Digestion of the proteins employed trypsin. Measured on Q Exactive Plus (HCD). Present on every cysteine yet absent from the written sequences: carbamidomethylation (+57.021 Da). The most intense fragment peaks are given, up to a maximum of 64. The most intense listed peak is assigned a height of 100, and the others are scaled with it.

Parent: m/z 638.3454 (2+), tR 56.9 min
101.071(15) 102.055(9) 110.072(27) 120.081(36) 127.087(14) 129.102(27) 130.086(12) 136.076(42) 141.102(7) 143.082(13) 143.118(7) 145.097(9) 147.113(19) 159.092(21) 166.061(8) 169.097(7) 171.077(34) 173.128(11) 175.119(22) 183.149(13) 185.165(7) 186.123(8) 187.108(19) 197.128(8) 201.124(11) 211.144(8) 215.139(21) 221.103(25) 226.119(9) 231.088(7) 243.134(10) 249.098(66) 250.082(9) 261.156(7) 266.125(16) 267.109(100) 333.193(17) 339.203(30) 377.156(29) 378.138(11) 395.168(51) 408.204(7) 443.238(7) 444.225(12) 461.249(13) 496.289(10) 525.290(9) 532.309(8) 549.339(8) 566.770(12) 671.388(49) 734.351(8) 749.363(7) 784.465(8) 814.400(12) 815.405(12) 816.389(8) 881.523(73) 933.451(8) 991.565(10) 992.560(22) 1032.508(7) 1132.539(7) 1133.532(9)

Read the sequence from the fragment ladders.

Precursor record: m/z 638.3454 | charge 2+ | neutral mass 1274.676 Da.

y ions, from the C-terminus, starting at water plus a proton (19.018):
y1 147.113: +128.095 = K
y2 333.193: +186.080 = W
y3 461.249: +128.056 = Q
y5 671.388: +210.139 = possibly L/I + P
y6 784.465: +113.077 = L/I
y7 881.523: +97.058 = P
From the final y ion to the full peptide (MH+): 394.16 = a gap, left open

b ladder, starting at 1.007 for a proton, read from the N-terminus:
b2 267.109: +266.102 = possibly E + H
b3 395.168: +128.059 = Q

That gives (266.102 Da)QPL(210.139 Da)QWK; these steps do not settle the rest. L is written for L/I.

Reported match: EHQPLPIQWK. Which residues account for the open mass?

EH weighs 266.102, for the gap of 266.102.
PI weighs 210.137, for the gap of 210.139.
Total: 1274.677 Da calculated, 1274.676 Da from the precursor.

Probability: 99%
Peaks accounted for: 147.113 is y1, 333.193 is y2, 461.249 is y3, 671.388 is y5, 784.465 is y6, 881.523 is y7, 267.109 is b2, 395.168 is b3, 129.102 is y1-H2O, 130.086 is y1-NH3, 443.238 is y3-H2O, 444.225 is y3-NH3, 992.560 is y8-NH3, 249.098 is b2-H2O, 377.156 is b3-H2O, 378.138 is b3-NH3, 102.055 is a1, 183.149 is internal-PL-CO, 211.144 is internal-PL, 226.119 is internal-QP, 266.125 is internal-HQ, 339.203 is internal-QPL, 549.339 is internal-PLPIQ, 101.071 is imm Q, 110.072 is imm H, 159.092 is imm W